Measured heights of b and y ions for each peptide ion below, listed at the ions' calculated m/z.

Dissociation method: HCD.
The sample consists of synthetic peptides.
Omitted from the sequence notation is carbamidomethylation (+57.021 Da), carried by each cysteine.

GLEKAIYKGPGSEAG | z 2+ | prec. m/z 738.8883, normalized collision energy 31
147.0764	11	y2
171.1128	50	b2
300.1554	40	b3
428.2504	29	b4
499.2875	74	b5
517.2253	35	y6
574.2467	74	y7
589.3142	43	y12 2+
612.3715	62	b6
653.8355	18	y13 2+
665.8537	25	b13 2+
701.3723	15	b14 2+
702.3417	52	y8
775.4349	19	b7
865.4050	100	y9
978.4891	66	y10
1049.5262	99	y11
1177.6212	23	y12

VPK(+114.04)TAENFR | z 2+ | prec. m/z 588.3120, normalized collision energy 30
175.1190	1	y1
197.1284	2	b2
436.2303	2	y3
439.2664	6	b3
490.2514	4	y7 2+
538.7778	100	y8 2+
565.2729	2	y4
636.3100	5	y5
737.3577	13	y6
979.4955	7	y7
1076.5483	2	y8

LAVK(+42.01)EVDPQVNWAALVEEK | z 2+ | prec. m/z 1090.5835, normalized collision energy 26
185.1284	3	b2
276.1554	3	y2
405.1980	12	y3
454.3024	15	b4
504.2664	15	y4
583.3450	27	b5
617.3505	4	y5
682.4134	19	b6
688.3876	13	y6
759.4247	11	y7
797.4404	34	b7
945.5040	9	y8
948.9887	11	y16 2+
998.5229	3	y17 2+
1059.5470	20	y9
1121.6201	10	b10
1383.7267	100	y12
1498.7537	42	y13
1597.8220	23	y14
1726.8646	15	y15